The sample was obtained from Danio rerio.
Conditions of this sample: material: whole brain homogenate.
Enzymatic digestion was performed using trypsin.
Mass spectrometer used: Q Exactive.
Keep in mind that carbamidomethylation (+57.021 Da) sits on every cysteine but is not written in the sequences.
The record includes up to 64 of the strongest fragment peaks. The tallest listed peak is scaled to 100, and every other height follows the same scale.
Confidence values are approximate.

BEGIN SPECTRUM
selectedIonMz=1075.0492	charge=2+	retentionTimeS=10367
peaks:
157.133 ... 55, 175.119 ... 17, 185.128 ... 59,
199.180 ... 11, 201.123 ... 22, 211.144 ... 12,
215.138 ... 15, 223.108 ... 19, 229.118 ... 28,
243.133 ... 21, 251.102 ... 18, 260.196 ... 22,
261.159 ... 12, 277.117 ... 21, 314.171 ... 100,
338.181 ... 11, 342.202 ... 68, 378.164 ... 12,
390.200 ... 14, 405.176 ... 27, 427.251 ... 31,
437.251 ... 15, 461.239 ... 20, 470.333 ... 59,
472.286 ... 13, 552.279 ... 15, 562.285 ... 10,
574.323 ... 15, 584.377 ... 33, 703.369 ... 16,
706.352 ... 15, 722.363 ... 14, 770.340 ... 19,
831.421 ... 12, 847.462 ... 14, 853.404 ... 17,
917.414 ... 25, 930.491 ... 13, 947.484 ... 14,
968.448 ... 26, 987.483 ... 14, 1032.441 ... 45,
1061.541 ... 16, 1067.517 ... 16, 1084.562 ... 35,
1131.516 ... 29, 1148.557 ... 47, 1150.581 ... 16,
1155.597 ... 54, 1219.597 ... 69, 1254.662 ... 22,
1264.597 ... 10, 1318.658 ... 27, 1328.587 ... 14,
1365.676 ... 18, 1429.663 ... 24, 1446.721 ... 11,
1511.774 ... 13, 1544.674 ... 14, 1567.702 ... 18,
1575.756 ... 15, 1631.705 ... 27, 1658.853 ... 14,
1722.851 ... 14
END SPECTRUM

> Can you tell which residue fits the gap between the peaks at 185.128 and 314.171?
The residue matching the gap of 129.043 is glutamate (E), residue mass 129.043.

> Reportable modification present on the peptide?
Yes, modified as follows: oxidation on M13.

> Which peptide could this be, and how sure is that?
AIEIFEQVASNTM[+15.9949]DNPLLK (99%)

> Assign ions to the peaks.
b3 at 314.171, y11 at 1219.597, b2 at 185.128, y4 at 470.333, a2 at 157.133, y11-CH4SO at 1155.597, y10 at 1148.557, y10-CH4SO at 1084.562, y5 at 584.377, b4 at 427.251, internal FEQ at 405.176, y12 at 1318.658, y2 at 260.196, y12-CH4SO at 1254.662, internal FE at 277.117, internal IE at 243.133, y15-NH3²⁺ at 853.404, b6 at 703.369, y14 at 1575.756, b5 at 574.323, internal IE-CO at 215.138, y8 at 947.484, internal EIF at 390.200, y14-CH4SO at 1511.774, b8 at 930.491, internal PL at 211.144, internal IF at 261.159, b7 at 831.421, y13 at 1446.721
Likely co-fragmented peptide: LDLLSDTNM[+15.9949]VDFAM[+15.9949]DVYR/2 at m/z 1075.49, with y1 at 175.119, b2 at 229.118, y2 at 338.181, b3 at 342.202, y3 at 437.251, y4 at 552.279, y7 at 917.414, y8 at 1032.441, y9 at 1131.516